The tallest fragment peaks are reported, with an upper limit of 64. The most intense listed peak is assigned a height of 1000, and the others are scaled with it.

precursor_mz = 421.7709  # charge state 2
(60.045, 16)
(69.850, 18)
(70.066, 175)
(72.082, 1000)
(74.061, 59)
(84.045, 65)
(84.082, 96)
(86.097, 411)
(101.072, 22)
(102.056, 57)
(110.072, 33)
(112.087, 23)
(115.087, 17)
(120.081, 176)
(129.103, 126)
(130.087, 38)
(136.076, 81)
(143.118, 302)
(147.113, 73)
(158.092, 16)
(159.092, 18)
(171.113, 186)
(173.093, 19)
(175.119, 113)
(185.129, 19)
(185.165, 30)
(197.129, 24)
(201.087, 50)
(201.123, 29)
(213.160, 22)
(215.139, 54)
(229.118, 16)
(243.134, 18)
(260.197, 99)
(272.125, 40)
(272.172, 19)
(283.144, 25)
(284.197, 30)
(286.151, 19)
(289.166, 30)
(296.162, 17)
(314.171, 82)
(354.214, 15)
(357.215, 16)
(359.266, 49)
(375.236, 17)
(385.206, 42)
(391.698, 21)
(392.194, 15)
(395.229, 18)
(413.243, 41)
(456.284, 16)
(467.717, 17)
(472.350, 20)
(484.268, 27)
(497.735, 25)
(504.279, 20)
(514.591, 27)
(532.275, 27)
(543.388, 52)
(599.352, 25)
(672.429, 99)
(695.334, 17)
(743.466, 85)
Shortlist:
#1 VAEALVLK (0.99)
Molecular formula: C39H71N9O11; Precursor error: -0.1 ppm; Order taken from the database: none
Ions assigned: imm V 72.082, imm E-H2O 84.045, imm K-NH3 84.082, imm L/I 86.097, imm E 102.056, y1-H2O 129.103, y1-NH3 130.087, a2 143.118, y1 147.113, b2 171.113, internal-AE-CO 173.093, internal-AL 185.129, internal-LV-CO 185.165, internal-AE 201.087, internal-LV 213.160, y2 260.197, internal-AEA 272.125, internal-ALV 284.197, internal-EAL-H2O 296.162, internal-EAL 314.171, y3 359.266, internal-AEAL 385.206, internal-EALV 413.243, y4 472.350, y5 543.388, y6 672.429, y7 743.466

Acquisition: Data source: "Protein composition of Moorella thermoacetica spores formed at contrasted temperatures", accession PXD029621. Taxonomy: Moorella thermoacetica ATCC 39073. The study asks how sporulation temperature affects the structure and protein composition of Moorella thermoacetica spores. Spores were produced at the optimal (55 °C) or low-limit (45 °C) temperature, and total spore protein extracts were compared by label-free shotgun proteomics on three biological replicates per temperature. Conditions of this sample: strain: ATCC 39073; material: spores; treatment: sporulation at 55 °C; medium: meat liver agar; extract: total spore protein extract. Digest: trypsin. Spectra from Exactive Plus, fragmentation method HCD.